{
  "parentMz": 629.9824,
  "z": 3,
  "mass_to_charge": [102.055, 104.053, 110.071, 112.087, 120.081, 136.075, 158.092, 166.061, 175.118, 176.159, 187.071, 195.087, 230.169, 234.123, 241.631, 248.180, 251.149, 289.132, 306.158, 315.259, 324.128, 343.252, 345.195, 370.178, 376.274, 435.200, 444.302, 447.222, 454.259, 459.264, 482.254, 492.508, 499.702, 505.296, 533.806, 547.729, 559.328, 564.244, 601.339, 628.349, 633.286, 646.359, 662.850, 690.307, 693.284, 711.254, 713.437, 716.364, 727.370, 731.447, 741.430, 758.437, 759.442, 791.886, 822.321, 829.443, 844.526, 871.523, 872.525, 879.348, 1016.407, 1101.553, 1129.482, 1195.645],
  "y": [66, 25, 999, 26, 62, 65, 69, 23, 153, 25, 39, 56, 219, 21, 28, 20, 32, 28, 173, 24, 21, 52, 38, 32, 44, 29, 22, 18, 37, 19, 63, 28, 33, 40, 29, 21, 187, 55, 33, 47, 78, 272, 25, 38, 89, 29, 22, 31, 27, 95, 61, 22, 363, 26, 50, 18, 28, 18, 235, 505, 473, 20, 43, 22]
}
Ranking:
* (+229.16)-ITDSLLHGEEEEMR [secure]
Modified residues: a TMT 6/10/11-plex tag on the N-terminus
Molecular formula: C76[13C]4H131N20[15N]O29S
Calculated mass: 1886.9247 Da
Cleavages seen: 13 of 13
Protein's organism: Nematostella vectensis
Assignments:
mz,ion
102.055,imm E
104.053,imm M
110.071,imm H
112.087,imm R-NH3
158.092,y1-NH3
175.118,y1
187.071,int(GE)
195.087,int(HG)
230.169,whole tag
251.149,int(LH)
289.132,y2-NH3
306.158,y2
315.259,a1
324.128,int(HGE)
343.252,b1
435.200,y3
444.302,b2
499.702,y8-H2O²⁺
505.296,b7²⁺
533.806,b8²⁺
559.328,b3
564.244,y4
628.349,b4-H2O
646.359,b4
662.850,b10²⁺
693.284,y5
727.370,b11²⁺
731.447,a5
741.430,b5-H2O
759.442,b5
791.886,b12²⁺
822.321,y6
844.526,a6
872.525,b6
879.348,y7
1016.407,y8
1129.482,y9
1195.645,b9

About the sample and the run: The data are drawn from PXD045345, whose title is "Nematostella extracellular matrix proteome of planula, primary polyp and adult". Species sampled: Nematostella vectensis. Sample conditions: material: decellularized mesoglea (extracellular matrix). Proteins were digested with trypsin. Acquisition instrument: Q Exactive.